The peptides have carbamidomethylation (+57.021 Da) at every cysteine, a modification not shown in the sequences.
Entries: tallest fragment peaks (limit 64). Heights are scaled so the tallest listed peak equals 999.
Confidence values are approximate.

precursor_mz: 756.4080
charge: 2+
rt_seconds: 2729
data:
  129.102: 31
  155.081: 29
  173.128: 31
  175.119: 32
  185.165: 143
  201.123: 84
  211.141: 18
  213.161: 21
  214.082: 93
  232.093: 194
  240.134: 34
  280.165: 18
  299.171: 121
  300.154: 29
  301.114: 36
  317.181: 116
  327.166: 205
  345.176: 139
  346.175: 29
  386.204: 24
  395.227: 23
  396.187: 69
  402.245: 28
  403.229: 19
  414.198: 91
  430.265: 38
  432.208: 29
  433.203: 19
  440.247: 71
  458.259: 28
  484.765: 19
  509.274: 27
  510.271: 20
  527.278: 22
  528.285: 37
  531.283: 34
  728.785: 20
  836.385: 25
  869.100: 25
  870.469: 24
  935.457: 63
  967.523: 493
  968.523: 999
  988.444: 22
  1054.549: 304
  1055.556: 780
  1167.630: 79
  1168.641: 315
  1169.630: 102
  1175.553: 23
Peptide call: SGSILSPLPEELNR
Assignment confidence: very strong
Not ruled out: none found
Modified residues: none | Formula: C65H110N18O23 | Backbone bonds with an ion: 8 of 13 | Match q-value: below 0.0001 | Neutral mass: 1510.801 Da | Residues whose order the peaks leave open: S1-S3, L8-E10, L12-N13
Labelled peaks: y8 at 967.523, y9 at 1054.549, b4-H2O at 327.166, b3 at 232.093, b4 at 345.176, a4 at 317.181, b3-H2O at 214.082, y10 at 1167.630, b5-H2O at 440.247, a5 at 430.265, y4 at 531.283, y1 at 175.119, b5 at 458.259, y3 at 402.245, y7 at 870.469, SPLP internal at 395.227, b6-H2O at 527.278

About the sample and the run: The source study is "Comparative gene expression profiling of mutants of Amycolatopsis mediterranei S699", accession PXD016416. The sample was sourced from Amycolatopsis mediterranei S699. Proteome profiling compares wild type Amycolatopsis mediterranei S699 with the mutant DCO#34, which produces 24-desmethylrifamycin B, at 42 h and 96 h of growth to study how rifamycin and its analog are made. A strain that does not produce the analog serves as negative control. Sample conditions: material: cells. Enzyme used for proteolysis: trypsin. MS used: Q Exactive.